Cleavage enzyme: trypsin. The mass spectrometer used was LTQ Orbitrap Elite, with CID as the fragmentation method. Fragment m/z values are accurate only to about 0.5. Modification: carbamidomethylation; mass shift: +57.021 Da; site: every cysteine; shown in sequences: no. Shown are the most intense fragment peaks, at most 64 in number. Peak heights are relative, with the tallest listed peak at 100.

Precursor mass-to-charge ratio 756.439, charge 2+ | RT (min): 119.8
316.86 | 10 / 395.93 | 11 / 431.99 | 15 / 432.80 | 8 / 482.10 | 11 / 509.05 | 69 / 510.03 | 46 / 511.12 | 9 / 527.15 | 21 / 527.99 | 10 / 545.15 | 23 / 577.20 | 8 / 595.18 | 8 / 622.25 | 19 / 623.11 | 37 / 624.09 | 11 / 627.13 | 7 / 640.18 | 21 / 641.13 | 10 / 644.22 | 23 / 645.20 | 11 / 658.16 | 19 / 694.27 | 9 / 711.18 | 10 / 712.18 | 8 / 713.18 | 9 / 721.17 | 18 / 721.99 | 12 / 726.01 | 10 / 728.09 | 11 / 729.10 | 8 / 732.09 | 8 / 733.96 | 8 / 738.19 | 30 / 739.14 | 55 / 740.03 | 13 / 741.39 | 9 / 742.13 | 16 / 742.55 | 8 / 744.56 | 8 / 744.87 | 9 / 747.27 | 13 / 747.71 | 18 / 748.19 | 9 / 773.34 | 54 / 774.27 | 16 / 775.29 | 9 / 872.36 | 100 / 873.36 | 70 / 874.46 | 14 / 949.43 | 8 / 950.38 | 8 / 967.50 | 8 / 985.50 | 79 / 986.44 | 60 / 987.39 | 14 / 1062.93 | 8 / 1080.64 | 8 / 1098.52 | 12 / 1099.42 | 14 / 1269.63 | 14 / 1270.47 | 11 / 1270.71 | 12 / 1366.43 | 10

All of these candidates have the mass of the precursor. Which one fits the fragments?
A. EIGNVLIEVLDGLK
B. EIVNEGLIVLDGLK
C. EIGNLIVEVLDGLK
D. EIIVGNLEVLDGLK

Best fit: C

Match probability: 0.99
Peak annotations:
- y4, 431.99
- y5, 545.15
- y6, 644.22
- y7, 773.34
- y8, 872.36
- y9, 985.50
- y10, 1098.52
- y12, 1269.63
- b5, 527.15
- b6, 640.18
- b7, 739.14
- y6-NH3, 627.13
- b5-H2O, 509.05
- b6-H2O, 622.25
- b6-NH3, 623.11
- b9-H2O, 949.43
- b9-NH3, 950.38
- p-H2O++, 747.27
- b5 isotope, 527.99
- b6-NH3 isotope, 624.09
- b6 isotope, 641.13
- y6 isotope, 645.20
- b7 isotope, 740.03
- y7 isotope, 774.27
- y8 isotope, 873.36
- y9 isotope, 986.44
- y12 isotope, 1270.47